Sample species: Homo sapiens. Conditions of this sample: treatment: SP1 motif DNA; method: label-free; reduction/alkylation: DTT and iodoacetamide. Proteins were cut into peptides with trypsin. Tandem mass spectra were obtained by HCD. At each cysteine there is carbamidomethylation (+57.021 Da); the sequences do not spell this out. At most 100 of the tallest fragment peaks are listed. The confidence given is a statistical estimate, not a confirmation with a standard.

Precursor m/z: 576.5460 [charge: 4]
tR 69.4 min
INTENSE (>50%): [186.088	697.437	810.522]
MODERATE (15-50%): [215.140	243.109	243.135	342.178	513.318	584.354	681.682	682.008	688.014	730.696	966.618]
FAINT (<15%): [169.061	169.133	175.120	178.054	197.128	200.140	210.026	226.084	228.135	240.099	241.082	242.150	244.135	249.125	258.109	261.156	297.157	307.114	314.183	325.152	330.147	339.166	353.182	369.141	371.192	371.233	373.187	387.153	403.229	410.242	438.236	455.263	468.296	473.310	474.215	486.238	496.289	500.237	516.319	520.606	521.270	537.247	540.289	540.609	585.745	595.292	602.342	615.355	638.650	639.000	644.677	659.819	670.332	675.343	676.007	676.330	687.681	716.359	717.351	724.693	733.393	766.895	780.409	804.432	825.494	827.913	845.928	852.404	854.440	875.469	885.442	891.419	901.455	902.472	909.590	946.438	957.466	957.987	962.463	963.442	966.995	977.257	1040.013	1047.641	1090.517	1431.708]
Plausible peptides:
  LEEQLMKLEVQATDREENK [near certain, 99%]
Modifications: none
Formula: C96H163N27O36S
Monoisotopic mass: 2302.1475 Da
Mass error: +3.2 ppm
Intensity explained: 29%
Bonds covered: 14 of 18
Source protein: DNA topoisomerase 1 (TOP1, P11387)
Measured neutral mass: 2302.155 Da
Explained peaks: 215.140 (a2); 243.135 (b2); 261.156 (y2); 353.182 (int(EQL-18)); 369.141 (int(EEQ-18)); 371.192 (int(EQL)); 371.233 (int(KLE)); 373.187 (int(TDR)); 387.153 (int(EEQ)); 500.237 (b4); 520.606 (y13^3+); 537.247 (y9-17^2+); 595.292 (y10^2+); 644.677 (y16^3+); 659.819 (y11^2+); 675.343 (y5); 681.682 (b17^3+); 687.681 (y17^3+); 688.014 (y17^3+ iso1); 716.359 (y12^2+); 730.696 (y18^3+); 780.409 (y13^2+); 845.928 (y14^2+); 854.440 (b7-18); 891.419 (y7); 902.472 (y15^2+); 957.987 (y16-17^2+); 962.463 (y8); 1090.517 (y9); 1431.708 (y12)